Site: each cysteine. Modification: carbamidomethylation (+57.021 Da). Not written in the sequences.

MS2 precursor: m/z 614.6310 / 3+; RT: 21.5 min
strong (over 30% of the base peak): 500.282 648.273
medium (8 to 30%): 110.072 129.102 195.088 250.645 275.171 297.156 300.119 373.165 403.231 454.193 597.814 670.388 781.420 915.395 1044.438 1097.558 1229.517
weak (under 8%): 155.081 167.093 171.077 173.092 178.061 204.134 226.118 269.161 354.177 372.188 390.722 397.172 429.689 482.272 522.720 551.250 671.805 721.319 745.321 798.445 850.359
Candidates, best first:
* GHP[Oxidation]GP[Oxidation]P[Oxidation]GPP[Oxidation]GEQGLPGAAGK | 0.70
* anything else | 0.30
Assigned peaks:
m/z 110.07: immonium H
m/z 129.10: y1-H2O
m/z 155.08: internal-GP
m/z 167.09: a2
m/z 171.08: internal-P[Oxidation]G
m/z 195.09: b2
m/z 204.13: y2
m/z 226.12: internal-PGA
m/z 250.65: y6++
m/z 275.17: y3
m/z 297.16: internal-PGAA
m/z 300.12: internal-P[Oxidation]GE
m/z 354.18: internal-PGAAG
m/z 373.17: b8++
m/z 397.17: internal-P[Oxidation]GP[Oxidation]P[Oxidation]
m/z 403.23: y5
m/z 429.69: b9++
m/z 454.19: internal-P[Oxidation]GP[Oxidation]P[Oxidation]G
m/z 500.28: y6
m/z 522.72: b11++
m/z 551.25: internal-P[Oxidation]GP[Oxidation]P[Oxidation]GP
m/z 597.81: y13++
m/z 648.27: b7
m/z 670.39: y8
m/z 671.81: b14++
m/z 745.32: b8
m/z 781.42: y9-NH3
m/z 798.45: y9
m/z 915.40: b10
m/z 1044.44: b11
m/z 1097.56: y12
m/z 1229.52: b13

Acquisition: Origin (species): Homo sapiens. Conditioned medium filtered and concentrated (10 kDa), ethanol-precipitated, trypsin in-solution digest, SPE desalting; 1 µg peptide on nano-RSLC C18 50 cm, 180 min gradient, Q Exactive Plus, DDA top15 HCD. Conditions of this sample: strain: LN308 glioblastoma cell line; material: conditioned medium (secretome); medium: serum-free DMEM; extract: ethanol-precipitated proteins, tryptic digest. Proteins were subjected to digestion with trypsin. Ions fragmented via HCD.